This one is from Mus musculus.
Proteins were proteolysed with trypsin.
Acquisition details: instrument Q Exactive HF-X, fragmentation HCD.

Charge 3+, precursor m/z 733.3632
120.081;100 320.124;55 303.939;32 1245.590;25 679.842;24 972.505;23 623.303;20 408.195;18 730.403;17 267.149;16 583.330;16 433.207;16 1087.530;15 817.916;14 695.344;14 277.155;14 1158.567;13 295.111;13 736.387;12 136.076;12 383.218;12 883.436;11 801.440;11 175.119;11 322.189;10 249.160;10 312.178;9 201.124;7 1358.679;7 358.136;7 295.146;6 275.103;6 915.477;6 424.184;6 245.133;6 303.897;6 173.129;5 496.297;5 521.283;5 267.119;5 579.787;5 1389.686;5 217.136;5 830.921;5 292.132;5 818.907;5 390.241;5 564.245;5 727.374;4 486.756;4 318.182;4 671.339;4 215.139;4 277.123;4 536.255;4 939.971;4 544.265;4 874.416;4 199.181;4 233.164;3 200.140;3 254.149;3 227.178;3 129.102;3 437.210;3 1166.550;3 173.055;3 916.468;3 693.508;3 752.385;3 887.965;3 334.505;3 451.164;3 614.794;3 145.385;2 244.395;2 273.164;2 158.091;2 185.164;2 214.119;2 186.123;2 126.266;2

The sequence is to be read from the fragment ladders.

Precursor record: m/z 733.3632 | charge 3+ | neutral mass 2197.068 Da.

y series, read from the C-terminus, starting from water plus a proton (19.018):
y1 175.119: +156.101 = R
y2 312.178: +137.059 = H
y3 383.218: +71.040 = A
y4 496.297: +113.079 = L/I
y5 583.330: +87.033 = S
y6 730.403: +147.073 = F
y7 801.440: +71.037 = A
y8 915.477: +114.037 = N
y9 972.505: +57.028 = G
y10 1087.530: +115.025 = D
y11 1158.567: +71.037 = A
y12 1245.590: +87.023 = S
y13 1358.679: +113.089 = L/I
Taking the last y ion from MH+ leaves 839.40 = unidentified residues

Starting from a proton (1.007), the b series reads from the N-terminus:
b2 173.055: +172.048 = a gap consistent with D + G
b3 320.124: +147.069 = F
b4 433.207: +113.083 = L/I
b5 564.245: +131.038 = M

From b 564.245, y 1358.679 and the neutral mass: 276.16 = a gap consistent with L/I + Y

These singly charged ions give only part of the sequence: {172.048}FLM{276.16}LSADGNAFSLAHR. Each L may be isoleucine.

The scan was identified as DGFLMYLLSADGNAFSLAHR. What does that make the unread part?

172.048 = DG (calculated 172.048)
276.16 = YL (calculated 276.147)
Its calculated mass is 2197.063 Da, and the precursor gives 2197.068.

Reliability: 99%
Interpreted peaks: y_1 = 175.119 | y_2 = 312.178 | y_3 = 383.218 | y_4 = 496.297 | y_5 = 583.330 | y_6 = 730.403 | y_7 = 801.440 | y_8 = 915.477 | y_9 = 972.505 | y_9²⁺ = 486.756 | y_10 = 1087.530 | y_10²⁺ = 544.265 | y_11 = 1158.567 | y_11²⁺ = 579.787 | y_12 = 1245.590 | y_12²⁺ = 623.303 | y_13 = 1358.679 | y_13²⁺ = 679.842 | y_14²⁺ = 736.387 | y_15²⁺ = 817.916 | y_16²⁺ = 883.436 | y_17²⁺ = 939.971 | b_2 = 173.055 | b_3 = 320.124 | b_4 = 433.207 | b_5 = 564.245 | y_1-NH3 = 158.091 | y_2-NH3 = 295.146 | y_12-NH3²⁺ = 614.794 | y_13-NH3²⁺ = 671.339 | y_14-H2O²⁺ = 727.374 | a_3 = 292.132 | a_5 = 536.255 | int LS-CO = 173.129 | int LS = 201.124 | int LM-CO = 217.136 | int LM = 245.133 | int YL-CO = 249.160 | int YL = 277.155 | int MY = 295.111 | int GFL = 318.182 | int LAH = 322.189 | int ADGN = 358.136 | int YLL = 390.241 | int LMY = 408.195 | immonium F = 120.081 | immonium Y = 136.076